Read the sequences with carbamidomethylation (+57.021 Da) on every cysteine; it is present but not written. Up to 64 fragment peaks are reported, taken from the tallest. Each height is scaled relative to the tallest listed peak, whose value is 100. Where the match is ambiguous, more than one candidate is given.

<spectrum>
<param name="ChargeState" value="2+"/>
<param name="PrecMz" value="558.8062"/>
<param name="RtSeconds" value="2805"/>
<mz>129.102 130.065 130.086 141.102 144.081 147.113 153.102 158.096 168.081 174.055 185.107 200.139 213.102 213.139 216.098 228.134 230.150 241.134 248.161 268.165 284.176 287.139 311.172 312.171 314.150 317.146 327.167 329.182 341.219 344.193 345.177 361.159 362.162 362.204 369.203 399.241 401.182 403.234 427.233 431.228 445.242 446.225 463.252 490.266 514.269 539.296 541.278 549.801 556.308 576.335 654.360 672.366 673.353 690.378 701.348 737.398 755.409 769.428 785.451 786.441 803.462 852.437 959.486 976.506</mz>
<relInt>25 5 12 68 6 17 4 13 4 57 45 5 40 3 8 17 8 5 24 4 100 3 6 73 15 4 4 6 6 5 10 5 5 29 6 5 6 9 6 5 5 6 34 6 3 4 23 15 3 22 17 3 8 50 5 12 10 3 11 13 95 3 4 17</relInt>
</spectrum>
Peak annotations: {"129.102": "y1-H2O", "130.086": "y1-NH3", "147.113": "y1", "200.139": "int IN-CO", "216.098": "int TN", "228.134": "int IN", "230.150": "y2-H2O", "248.161": "y2", "311.172": "int NLT-H2O", "314.150": "b2", "317.146": "int TNT", "329.182": "int NLT", "341.219": "int INL", "344.193": "y3-H2O", "345.177": "y3-NH3", "362.204": "y3", "399.241": "a3", "427.233": "b3", "445.242": "y4-H2O", "446.225": "y4-NH3", "463.252": "y4", "541.278": "b4", "549.801": "p-H2O²⁺", "576.335": "y5", "654.360": "b5", "672.366": "y6-H2O", "673.353": "y6-NH3", "690.378": "y6", "737.398": "b6-H2O", "755.409": "b6", "785.451": "y7-H2O", "786.441": "y7-NH3", "803.462": "y7"}
Sequences that fit: {"[Formyl]-VWINLTNTK": 0.90}
Modified residues: formylation on the N-terminus
Elemental formula: C51H81N13O15
Error: +0.3 ppm
Matched intensity: 51%
Bond coverage: 7 of 8
Species: Flavobacterium johnsoniae
Stretches of unproven order: V1-W2

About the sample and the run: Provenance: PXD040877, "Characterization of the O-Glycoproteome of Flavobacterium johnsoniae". The sample comes from Flavobacterium johnsoniae UW101. Recorded for this sample: strain: UW101; extract: SDS-PAGE gel bands, trypsin digest. Enzymatic digestion was performed using trypsin. Instrument used: Orbitrap Fusion Lumos.